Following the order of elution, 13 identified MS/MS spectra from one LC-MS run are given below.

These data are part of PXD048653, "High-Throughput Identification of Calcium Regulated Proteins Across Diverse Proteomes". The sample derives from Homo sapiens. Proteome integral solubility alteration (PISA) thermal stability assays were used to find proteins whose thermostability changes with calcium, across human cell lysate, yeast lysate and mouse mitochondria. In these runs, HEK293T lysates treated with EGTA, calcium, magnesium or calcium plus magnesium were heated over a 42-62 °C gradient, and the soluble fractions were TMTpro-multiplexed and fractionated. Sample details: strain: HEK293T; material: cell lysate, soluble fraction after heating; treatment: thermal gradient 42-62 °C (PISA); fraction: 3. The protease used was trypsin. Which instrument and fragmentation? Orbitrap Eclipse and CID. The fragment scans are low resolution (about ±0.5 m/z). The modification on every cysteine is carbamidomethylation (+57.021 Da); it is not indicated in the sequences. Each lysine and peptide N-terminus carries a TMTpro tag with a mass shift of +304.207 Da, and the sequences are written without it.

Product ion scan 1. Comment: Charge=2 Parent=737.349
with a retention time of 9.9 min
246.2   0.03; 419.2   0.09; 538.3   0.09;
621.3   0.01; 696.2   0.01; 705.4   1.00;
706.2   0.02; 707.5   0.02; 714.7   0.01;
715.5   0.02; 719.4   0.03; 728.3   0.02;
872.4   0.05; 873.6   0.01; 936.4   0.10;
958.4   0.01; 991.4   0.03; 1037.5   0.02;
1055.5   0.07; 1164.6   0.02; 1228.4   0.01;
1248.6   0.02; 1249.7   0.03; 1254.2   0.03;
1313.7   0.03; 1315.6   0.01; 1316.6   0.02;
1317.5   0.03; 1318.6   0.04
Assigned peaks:
m/z 246.2: y2
m/z 419.2: b1
m/z 538.3: y4
m/z 728.3: precursor-H2O 2+
m/z 936.4: b6
m/z 1037.5: y9-H2O
m/z 1055.5: y9
m/z 1228.4: b8
Putative peptide: NPSM(+15.99)ADYEAR - 0.90

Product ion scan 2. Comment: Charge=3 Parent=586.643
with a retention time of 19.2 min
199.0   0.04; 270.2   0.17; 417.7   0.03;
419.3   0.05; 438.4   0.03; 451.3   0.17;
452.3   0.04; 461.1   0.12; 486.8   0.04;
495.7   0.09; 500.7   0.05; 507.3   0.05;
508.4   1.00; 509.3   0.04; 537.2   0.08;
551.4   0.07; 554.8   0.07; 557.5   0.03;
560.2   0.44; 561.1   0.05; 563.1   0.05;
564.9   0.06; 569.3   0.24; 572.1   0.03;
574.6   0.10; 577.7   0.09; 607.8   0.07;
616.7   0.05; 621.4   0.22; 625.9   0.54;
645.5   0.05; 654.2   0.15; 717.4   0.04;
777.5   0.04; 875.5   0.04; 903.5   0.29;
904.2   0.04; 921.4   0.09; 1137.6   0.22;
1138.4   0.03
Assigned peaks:
m/z 417.7: b5 2+
m/z 419.3: y5 2+
m/z 451.3: y1
m/z 461.1: b6 2+
m/z 495.7: b7-H2O 2+
m/z 508.4: y2
m/z 509.3: y2 isotope
m/z 560.2: b8-H2O 2+
m/z 569.3: b8 2+
m/z 616.7: b9-H2O 2+
m/z 621.4: y3
m/z 625.9: b9 2+
m/z 777.5: b4
m/z 903.5: b6-H2O
m/z 921.4: b6
m/z 1137.6: b8
m/z 1138.4: b8 isotope
Putative peptide: ENNDGSSEIGK - 0.99

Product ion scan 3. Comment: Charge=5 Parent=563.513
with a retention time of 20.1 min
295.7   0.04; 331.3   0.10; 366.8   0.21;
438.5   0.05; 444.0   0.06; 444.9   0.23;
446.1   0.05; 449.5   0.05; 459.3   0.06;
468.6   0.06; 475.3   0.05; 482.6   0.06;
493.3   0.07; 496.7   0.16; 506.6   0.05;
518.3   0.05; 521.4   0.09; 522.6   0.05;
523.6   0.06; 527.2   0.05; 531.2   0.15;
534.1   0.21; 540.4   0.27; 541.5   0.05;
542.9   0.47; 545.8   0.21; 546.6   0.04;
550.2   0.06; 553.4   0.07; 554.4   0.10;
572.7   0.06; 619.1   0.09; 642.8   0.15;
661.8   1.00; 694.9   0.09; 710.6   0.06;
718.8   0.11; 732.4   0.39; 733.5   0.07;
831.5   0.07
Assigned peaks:
m/z 331.3: b4 2+
m/z 366.8: b5 2+
m/z 444.9: b7 2+
m/z 475.3: b2-H2O
m/z 493.3: b2
m/z 619.1: y10 3+
m/z 642.8: y11 3+
m/z 661.8: y12 3+
m/z 694.9: y13 3+
m/z 718.8: y14 3+
m/z 732.4: b5
m/z 733.5: b5 isotope
m/z 831.5: b6
Putative peptide: STPAAVGAM(+15.99)EDKSAEHKR - 0.90

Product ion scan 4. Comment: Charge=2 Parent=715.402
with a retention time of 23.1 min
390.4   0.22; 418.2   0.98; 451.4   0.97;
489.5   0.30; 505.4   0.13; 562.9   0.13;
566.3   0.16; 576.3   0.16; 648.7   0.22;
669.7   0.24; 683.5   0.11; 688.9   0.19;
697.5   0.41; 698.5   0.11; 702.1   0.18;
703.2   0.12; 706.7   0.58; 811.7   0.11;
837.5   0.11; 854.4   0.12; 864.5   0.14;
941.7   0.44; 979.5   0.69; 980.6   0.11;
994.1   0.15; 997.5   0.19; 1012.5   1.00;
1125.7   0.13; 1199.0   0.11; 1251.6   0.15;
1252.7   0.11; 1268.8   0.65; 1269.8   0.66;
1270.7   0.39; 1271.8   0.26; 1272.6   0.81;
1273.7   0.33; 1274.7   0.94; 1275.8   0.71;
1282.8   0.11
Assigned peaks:
m/z 390.4: a1
m/z 418.2: b1
m/z 451.4: y1
m/z 489.5: b2
m/z 566.3: y2
m/z 576.3: b3
m/z 706.7: precursor-H2O 2+
m/z 837.5: y5-NH3
m/z 854.4: y5
m/z 864.5: b6
m/z 941.7: y6
m/z 979.5: b7
m/z 980.6: b7 isotope
m/z 1012.5: y7
Putative peptide: IASCGADK - 0.99

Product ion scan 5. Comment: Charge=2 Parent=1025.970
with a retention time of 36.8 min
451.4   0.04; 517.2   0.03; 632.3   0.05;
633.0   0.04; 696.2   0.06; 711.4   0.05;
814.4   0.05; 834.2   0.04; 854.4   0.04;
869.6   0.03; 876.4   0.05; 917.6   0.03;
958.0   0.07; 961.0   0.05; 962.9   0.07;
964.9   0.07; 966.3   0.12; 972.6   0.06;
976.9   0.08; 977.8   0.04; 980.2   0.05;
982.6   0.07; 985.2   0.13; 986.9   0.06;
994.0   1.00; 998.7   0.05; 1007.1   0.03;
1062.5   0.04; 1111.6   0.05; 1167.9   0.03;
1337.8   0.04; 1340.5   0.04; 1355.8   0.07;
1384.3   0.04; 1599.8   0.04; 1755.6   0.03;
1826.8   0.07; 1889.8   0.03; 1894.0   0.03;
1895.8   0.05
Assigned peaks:
m/z 451.4: y1
m/z 854.4: y4
m/z 982.6: y5
m/z 1111.6: y6
m/z 1337.8: y8-H2O
m/z 1355.8: y8
m/z 1599.8: y10
Putative peptide: M(+15.99)EDEDEQGWCK - 0.90

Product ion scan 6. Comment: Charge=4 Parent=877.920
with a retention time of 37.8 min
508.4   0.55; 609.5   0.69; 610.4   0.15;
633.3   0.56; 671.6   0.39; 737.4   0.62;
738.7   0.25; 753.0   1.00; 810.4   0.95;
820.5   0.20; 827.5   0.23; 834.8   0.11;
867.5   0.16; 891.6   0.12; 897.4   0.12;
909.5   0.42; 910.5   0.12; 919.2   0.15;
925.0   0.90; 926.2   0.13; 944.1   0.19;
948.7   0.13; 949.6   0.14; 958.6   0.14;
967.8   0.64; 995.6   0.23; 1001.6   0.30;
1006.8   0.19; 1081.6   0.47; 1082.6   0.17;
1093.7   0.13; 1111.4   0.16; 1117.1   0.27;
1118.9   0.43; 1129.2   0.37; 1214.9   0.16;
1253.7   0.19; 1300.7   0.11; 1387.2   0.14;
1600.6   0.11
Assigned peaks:
m/z 508.4: y2
m/z 609.5: y3
m/z 610.4: y3 isotope
m/z 671.6: b12 3+
m/z 737.4: y5
m/z 753.0: b14 3+ or y19 3+
m/z 810.4: b16 3+
m/z 820.5: b5
m/z 867.5: b18 3+
m/z 891.6: b10 2+ or y7-H2O
m/z 897.4: y20 3+
m/z 909.5: y7
m/z 910.5: y7 isotope
m/z 925.0: b20 3+
m/z 944.1: b21 3+
m/z 967.8: b22 3+
m/z 1001.6: b23 3+
m/z 1006.8: b12 2+
m/z 1081.6: y9
m/z 1082.6: y9 isotope
m/z 1129.2: y19 2+
m/z 1214.9: b16 2+
m/z 1253.7: y11
m/z 1300.7: b18 2+
Putative peptide: SALEDKERDEDDEDGDGDGDGATGK - 0.99

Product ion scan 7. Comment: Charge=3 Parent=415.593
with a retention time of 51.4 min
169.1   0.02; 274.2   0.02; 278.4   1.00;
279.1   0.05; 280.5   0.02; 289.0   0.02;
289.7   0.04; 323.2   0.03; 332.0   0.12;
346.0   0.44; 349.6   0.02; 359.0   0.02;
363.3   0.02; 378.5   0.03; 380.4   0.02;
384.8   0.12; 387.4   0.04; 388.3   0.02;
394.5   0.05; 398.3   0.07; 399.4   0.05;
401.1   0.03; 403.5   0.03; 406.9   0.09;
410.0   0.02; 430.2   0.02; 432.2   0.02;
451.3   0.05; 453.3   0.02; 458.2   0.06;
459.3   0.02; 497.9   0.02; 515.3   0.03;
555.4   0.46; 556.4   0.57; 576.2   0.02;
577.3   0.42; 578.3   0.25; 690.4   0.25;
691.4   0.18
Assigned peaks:
m/z 274.2: y2
m/z 278.4: y5 2+
m/z 346.0: b4 2+
m/z 387.4: y3
m/z 394.5: b5 2+
m/z 458.2: y4
m/z 459.3: y4 isotope
m/z 555.4: y5
m/z 577.3: b3
m/z 690.4: b4
Putative peptide: TGNIPALVR - 0.99

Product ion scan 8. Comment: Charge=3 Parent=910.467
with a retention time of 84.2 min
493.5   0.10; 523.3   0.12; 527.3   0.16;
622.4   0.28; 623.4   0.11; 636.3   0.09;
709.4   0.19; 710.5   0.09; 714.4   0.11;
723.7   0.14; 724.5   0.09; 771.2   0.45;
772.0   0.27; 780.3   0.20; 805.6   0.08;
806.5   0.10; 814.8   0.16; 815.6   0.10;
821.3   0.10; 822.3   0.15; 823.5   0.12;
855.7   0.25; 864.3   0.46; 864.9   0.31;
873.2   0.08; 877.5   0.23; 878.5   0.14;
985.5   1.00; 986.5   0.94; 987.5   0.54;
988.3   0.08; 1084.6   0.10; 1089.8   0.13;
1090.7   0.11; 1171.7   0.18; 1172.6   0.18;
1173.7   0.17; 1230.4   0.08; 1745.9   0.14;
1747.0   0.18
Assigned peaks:
m/z 493.5: y9 2+
m/z 523.3: b2
m/z 527.3: y5
m/z 622.4: b3
m/z 623.4: b3 isotope
m/z 709.4: b4
m/z 710.5: b4 isotope
m/z 714.4: b12-H2O 2+
m/z 723.7: b12 2+
m/z 771.2: b13-H2O 2+
m/z 780.3: b13 2+
m/z 806.5: b5
m/z 821.3: y16 2+
m/z 823.5: b14 2+
m/z 855.7: y17-H2O 2+
m/z 864.3: y17 2+ or b15-H2O 2+
m/z 873.2: b15 2+
m/z 877.5: a6
m/z 985.5: y9
m/z 1084.6: y10
m/z 1089.8: b8
m/z 1090.7: b8 isotope
m/z 1171.7: y11
Putative peptide: SMVSPVPSPTGTISVPNSCPASPR - 0.90

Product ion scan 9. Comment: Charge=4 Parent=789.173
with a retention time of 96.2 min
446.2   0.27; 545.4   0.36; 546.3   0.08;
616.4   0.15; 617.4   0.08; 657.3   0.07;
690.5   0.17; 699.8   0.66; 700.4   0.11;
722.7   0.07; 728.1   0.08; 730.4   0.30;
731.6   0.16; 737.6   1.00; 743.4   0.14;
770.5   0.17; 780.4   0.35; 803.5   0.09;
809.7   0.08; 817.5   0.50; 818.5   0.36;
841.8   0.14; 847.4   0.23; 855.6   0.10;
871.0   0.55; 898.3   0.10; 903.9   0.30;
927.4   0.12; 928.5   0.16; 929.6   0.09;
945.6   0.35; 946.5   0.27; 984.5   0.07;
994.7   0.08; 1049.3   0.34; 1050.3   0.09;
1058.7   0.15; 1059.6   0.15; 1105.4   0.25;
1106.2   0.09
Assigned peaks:
m/z 446.2: y4
m/z 545.4: y5
m/z 546.3: y5 isotope
m/z 616.4: y6
m/z 617.4: y6 isotope
m/z 699.8: b15 3+
m/z 730.4: y7
m/z 731.6: y7 isotope
m/z 770.5: y15-H2O 2+
m/z 817.5: y8
m/z 855.6: b11 2+ or y23 3+
m/z 903.9: b21 3+
m/z 927.4: b13 2+ or y9-H2O
m/z 928.5: y9-NH3
m/z 929.6: y9-NH3 isotope
m/z 945.6: y9
m/z 946.5: y9 isotope
m/z 984.5: b14 2+
m/z 1058.7: y10
m/z 1105.4: b16 2+
Putative peptide: REDRPISFYQLGSNQLQSNAVSLAR - 0.90

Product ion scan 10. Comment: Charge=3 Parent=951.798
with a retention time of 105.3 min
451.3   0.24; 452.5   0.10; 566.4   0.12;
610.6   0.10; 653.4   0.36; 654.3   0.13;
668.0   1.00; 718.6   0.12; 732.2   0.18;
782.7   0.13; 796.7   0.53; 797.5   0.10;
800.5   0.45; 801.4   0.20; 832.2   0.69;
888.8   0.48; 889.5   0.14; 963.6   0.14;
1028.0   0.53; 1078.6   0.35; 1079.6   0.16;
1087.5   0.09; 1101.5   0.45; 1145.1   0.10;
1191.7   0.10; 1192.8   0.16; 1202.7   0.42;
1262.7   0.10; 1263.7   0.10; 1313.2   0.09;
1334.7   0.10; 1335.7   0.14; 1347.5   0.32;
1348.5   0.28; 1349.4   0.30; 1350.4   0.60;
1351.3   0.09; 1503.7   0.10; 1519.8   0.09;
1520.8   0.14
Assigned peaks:
m/z 451.3: y1
m/z 452.5: y1 isotope
m/z 566.4: y2
m/z 610.6: b8 2+
m/z 653.4: y3
m/z 654.3: y3 isotope
m/z 668.0: b9 2+
m/z 718.6: b4
m/z 732.2: b10 2+
m/z 796.7: b11 2+
m/z 800.5: y4
m/z 801.4: y4 isotope
m/z 832.2: b12 2+
m/z 888.8: b13 2+
m/z 963.6: y5
m/z 1078.6: y6
m/z 1079.6: y6 isotope
m/z 1101.5: b16 2+
m/z 1191.7: y7
m/z 1262.7: y8
m/z 1263.7: y8 isotope
m/z 1334.7: b9
m/z 1519.8: y10
Putative peptide: GRAEGEWEDQEALDYFSDK - 0.99

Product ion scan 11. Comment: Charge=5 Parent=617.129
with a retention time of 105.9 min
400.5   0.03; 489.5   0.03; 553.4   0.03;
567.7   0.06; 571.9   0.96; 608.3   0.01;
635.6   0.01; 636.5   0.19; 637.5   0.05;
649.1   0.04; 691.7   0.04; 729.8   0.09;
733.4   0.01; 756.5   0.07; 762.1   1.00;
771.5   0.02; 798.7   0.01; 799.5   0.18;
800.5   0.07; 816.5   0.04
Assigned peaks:
m/z 489.5: b2
m/z 553.4: y4
m/z 636.5: b3
m/z 637.5: b3 isotope
m/z 691.7: y17 3+
m/z 729.8: y18 3+
m/z 762.1: y19 3+
m/z 799.5: b4
m/z 800.5: b4 isotope
m/z 816.5: y20 3+
Putative peptide: LAFYPNQDGDILRDQVLHEHIQR - 0.90

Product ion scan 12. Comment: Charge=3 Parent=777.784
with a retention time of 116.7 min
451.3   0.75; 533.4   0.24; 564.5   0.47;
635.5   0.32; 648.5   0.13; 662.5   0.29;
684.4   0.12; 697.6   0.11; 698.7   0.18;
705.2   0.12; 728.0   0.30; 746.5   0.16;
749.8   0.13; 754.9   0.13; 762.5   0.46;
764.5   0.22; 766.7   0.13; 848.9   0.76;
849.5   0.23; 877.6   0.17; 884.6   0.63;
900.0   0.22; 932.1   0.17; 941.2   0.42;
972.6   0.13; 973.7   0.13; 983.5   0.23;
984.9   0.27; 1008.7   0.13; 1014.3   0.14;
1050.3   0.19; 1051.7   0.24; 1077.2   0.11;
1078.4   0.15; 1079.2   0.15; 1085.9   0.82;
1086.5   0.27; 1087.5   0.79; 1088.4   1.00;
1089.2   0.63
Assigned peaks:
m/z 451.3: y1
m/z 533.4: b2
m/z 564.5: y2
m/z 635.5: y3
m/z 662.5: b6 2+
m/z 728.0: b7 2+
m/z 746.5: y4-H2O
m/z 762.5: b4
m/z 764.5: y4
m/z 848.9: b9 2+
m/z 877.6: y5
m/z 884.6: b10 2+
m/z 900.0: y10 2+
m/z 932.1: b11-H2O 2+
m/z 941.2: b11 2+
m/z 1008.7: y6
Putative peptide: LDNDKEMLEALK - 0.99

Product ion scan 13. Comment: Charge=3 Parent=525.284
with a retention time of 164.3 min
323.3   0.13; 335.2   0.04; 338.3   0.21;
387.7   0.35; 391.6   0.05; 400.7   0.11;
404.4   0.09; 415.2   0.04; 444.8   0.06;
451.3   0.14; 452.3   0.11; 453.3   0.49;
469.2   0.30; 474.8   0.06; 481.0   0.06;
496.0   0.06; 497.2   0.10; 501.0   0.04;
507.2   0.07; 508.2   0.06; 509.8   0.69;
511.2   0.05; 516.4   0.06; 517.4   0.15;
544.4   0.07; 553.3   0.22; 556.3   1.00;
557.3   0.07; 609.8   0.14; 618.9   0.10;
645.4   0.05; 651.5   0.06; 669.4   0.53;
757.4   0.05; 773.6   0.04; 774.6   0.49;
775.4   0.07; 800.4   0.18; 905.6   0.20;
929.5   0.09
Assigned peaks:
m/z 323.3: b3 2+
m/z 335.2: y5 2+
m/z 338.3: y2
m/z 400.7: y6 2+
m/z 404.4: b1
m/z 451.3: y3-H2O
m/z 453.3: b5 2+
m/z 469.2: y3
m/z 501.0: b6-H2O 2+
m/z 509.8: b6 2+
m/z 517.4: b2
m/z 544.4: b7-H2O 2+
m/z 553.3: b7 2+
m/z 556.3: y4
m/z 557.3: y4 isotope
m/z 609.8: b8-H2O 2+
m/z 618.9: b8 2+
m/z 645.4: b3
m/z 669.4: y5
m/z 757.4: b4-NH3
m/z 774.6: b4
m/z 775.4: b4 isotope
m/z 800.4: y6
m/z 905.6: b5
m/z 929.5: y7
Putative peptide: VLQEMLSMYR - 0.99